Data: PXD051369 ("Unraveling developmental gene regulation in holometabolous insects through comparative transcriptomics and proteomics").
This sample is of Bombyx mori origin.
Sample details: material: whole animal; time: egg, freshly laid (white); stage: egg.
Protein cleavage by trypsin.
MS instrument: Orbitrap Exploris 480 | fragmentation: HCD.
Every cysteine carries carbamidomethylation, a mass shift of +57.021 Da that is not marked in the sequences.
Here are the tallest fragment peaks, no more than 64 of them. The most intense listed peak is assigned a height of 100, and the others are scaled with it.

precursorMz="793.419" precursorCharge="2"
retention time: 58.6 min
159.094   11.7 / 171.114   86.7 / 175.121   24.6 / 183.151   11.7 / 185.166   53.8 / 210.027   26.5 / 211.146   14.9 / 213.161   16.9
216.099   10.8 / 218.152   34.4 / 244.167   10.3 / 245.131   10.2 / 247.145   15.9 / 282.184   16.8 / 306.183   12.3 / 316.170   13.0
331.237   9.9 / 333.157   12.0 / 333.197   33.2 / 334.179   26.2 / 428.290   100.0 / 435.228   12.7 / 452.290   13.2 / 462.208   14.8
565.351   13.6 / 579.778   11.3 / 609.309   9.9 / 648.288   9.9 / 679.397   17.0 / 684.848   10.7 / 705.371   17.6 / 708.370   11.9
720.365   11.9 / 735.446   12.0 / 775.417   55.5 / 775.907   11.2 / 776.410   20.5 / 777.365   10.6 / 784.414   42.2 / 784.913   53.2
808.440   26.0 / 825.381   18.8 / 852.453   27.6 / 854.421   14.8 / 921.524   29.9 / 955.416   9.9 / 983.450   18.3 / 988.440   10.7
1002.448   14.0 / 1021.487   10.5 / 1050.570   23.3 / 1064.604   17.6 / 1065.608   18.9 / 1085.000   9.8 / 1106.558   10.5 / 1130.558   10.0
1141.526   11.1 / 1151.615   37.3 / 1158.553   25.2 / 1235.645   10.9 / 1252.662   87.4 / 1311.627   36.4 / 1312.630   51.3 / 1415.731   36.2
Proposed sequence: [Acetyl]-KYTTELENHPLAK (confidence 90%)
Modified residues: acetylation on the N-terminus
Molecular formula: C71H112N18O23
Calculated mass: 1584.8148 Da
Bonds covered: 12 of 12
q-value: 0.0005
Matched peaks: y4 428.29, y11 1252.66, b1 171.11, precursor-NH3++ 784.91, precursor-H2O++ 784.41, y10 1151.62, y12 1415.73, y2 218.15, y8 921.52, b2 334.18, y7 808.44, b9 1158.55, y9 1050.57, y6 679.40, internal PLA 282.18, internal PL 211.15, y5 565.35, b2-H2O 316.17, b3 435.23, a2 306.18, y12++ 708.37, b12++ 720.37, internal PL-CO 183.15, b9++ 579.78, b9-NH3 1141.53, y11-NH3 1235.65, b11++ 684.85, b8 1021.49, a9 1130.56, b5-NH3 648.29, y3 331.24